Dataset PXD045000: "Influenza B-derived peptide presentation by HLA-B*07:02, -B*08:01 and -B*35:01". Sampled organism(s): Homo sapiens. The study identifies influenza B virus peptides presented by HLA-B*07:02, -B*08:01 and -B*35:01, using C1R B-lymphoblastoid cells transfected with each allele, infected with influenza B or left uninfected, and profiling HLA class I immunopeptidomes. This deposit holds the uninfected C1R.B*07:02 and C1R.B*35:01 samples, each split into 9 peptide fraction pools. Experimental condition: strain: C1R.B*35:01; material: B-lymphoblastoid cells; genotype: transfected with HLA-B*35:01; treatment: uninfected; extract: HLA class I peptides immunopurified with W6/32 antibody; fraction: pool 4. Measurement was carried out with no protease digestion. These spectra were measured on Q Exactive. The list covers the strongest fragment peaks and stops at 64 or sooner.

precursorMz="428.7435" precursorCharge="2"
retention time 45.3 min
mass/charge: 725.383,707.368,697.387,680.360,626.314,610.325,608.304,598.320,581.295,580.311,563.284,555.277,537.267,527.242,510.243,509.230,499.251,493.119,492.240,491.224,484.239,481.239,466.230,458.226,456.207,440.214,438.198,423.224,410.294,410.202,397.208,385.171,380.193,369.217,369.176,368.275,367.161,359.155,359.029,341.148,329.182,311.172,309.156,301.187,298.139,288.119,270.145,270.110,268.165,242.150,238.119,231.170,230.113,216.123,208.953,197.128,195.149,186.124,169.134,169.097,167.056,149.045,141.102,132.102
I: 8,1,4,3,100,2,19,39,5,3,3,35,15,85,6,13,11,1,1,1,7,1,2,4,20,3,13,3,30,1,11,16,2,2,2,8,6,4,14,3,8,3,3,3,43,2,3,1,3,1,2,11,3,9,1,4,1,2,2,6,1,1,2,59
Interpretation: VPAESAAVL (99%)
Modified residues: none
Molecular formula: C38H65N9O13
Theoretical neutral mass: 855.4702 Da
Precursor error: +2.6 ppm
Intensity explained: 75%
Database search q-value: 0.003
Protein: Zinc finger protein Aiolos (IKZF3, Q9UKT9)
Protein positions: 18-26
Species: Homo sapiens
Measured neutral mass: 855.472 Da
Stretches of unproven order: V1-P2
Fragment assignments: 132.10: y1 | 231.17: y2 | 197.13: b2 | 268.17: b3 | 397.21: b4 | 484.24: b5 | 555.28: b6 | 626.31: b7 | 725.38: b8 | 466.23: b5-H2O | 537.27: b6-H2O | 608.30: b7-H2O | 707.37: b8-H2O | 169.13: a2 | 598.32: a7 | 697.39: a8 | 141.10: internal PA-CO | 169.10: internal PA | 230.11: internal SAA | 242.15: internal AAV | 270.11: internal AES-H2O | 288.12: internal AES | 298.14: internal PAE | 329.18: internal SAAV | 359.16: internal AESA | 385.17: internal PAES | 456.21: internal PAESA | 527.24: internal PAESAA